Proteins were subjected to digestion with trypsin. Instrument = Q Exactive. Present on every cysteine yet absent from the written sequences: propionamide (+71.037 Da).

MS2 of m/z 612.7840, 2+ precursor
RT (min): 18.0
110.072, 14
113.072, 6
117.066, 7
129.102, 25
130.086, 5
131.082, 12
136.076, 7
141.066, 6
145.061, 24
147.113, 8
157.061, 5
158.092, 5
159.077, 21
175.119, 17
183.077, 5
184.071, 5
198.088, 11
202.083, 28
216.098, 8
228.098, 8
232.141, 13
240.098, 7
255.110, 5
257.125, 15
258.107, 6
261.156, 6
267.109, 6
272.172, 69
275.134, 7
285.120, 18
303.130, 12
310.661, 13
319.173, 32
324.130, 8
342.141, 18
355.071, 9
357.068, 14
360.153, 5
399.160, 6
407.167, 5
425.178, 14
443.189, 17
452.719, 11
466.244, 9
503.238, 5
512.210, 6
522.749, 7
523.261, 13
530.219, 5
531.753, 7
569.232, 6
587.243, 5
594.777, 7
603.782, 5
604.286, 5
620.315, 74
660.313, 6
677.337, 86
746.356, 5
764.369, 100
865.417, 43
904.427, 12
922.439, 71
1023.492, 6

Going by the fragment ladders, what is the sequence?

Precursor neutral mass is 1223.553 Da (m/z 612.7840, charge state 2+).

The y ions, taken from the C-terminus, build up from water plus a proton (19.018):
y1 175.119: +156.101 = R
y2 232.141: +57.022 = G
y3 319.173: +87.032 = S
y4 466.244: +147.071 = F
y5 523.261: +57.017 = G
y6 620.315: +97.054 = P
y7 677.337: +57.022 = G
y8 764.369: +87.032 = S
y9 865.417: +101.048 = T
y10 922.439: +57.022 = G
y11 1023.492: +101.053 = T
From the final y ion to the full peptide (MH+): 201.07 = perhaps N + S (order unknown)

The b series goes from the N-terminus, and its starting value is a proton (1.007):
b2 145.061: +144.054 = perhaps G + S (order unknown)
b3 202.083: +57.022 = G
b4 303.130: +101.047 = T
b5 360.153: +57.023 = G

Result: [144.054]GTGTSGPGFSGR, incomplete where a mass is shown.

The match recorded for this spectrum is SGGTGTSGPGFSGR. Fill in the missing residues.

SG weighs 144.053, for the gap of 144.054.
Peptide mass: 1223.553 Da (calculated).

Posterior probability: 99%
Peak identities: 175.119: y1; 232.141: y2; 319.173: y3; 466.244: y4; 523.261: y5; 620.315: y6; 677.337: y7; 764.369: y8; 865.417: y9; 922.439: y10; 1023.492: y11; 145.061: b2; 202.083: b3; 303.130: b4; 360.153: b5; 158.092: y1-NH3; 660.313: y7-NH3; 746.356: y8-H2O; 904.427: y10-H2O; 452.719: y10-H2O 2+; 503.238: y11-H2O 2+; 531.753: y12-H2O 2+; 184.071: b3-H2O; 285.120: b4-H2O; 342.141: b5-H2O; 443.189: b6-H2O; 530.219: b7-H2O; 587.243: b8-H2O; 117.066: a2; 275.134: a4; 603.782: parent-H2O 2+; 131.082: int GT-CO; 141.066: int GT-H2O; 159.077: int GT; 198.088: int GGT-H2O; 216.098: int GGT; 604.286: parent-H2O 2+ 13C